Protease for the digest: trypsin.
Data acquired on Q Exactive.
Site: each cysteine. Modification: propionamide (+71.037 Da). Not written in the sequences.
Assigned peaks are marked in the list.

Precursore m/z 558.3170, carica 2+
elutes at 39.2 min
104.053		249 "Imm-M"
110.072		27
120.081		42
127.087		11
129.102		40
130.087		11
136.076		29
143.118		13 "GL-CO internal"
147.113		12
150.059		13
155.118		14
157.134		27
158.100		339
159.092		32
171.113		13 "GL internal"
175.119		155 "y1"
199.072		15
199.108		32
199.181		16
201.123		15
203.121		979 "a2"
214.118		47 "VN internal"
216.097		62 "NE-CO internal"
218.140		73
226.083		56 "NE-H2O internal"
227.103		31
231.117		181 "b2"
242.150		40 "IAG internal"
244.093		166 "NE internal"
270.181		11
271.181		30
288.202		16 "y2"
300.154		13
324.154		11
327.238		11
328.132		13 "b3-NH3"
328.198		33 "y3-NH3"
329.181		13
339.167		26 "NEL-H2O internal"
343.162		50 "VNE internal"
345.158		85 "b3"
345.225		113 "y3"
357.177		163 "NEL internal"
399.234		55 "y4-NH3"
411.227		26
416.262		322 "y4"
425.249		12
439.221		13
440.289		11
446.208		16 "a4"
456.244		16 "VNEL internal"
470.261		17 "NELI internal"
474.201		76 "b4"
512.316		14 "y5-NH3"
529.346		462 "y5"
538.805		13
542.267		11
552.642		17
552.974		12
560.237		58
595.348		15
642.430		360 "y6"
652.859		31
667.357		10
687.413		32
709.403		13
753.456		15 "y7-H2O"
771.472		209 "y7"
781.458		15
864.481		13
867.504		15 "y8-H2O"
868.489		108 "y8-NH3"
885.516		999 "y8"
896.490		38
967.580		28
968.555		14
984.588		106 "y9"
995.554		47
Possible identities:
1. MVNELIAGLR | 0.99
Calculated mass: 1114.6169 Da
Error: +2.3 ppm
Cleavages seen: 9 of 9
Cleavage: one end was not made by the enzyme
Order taken from the database: none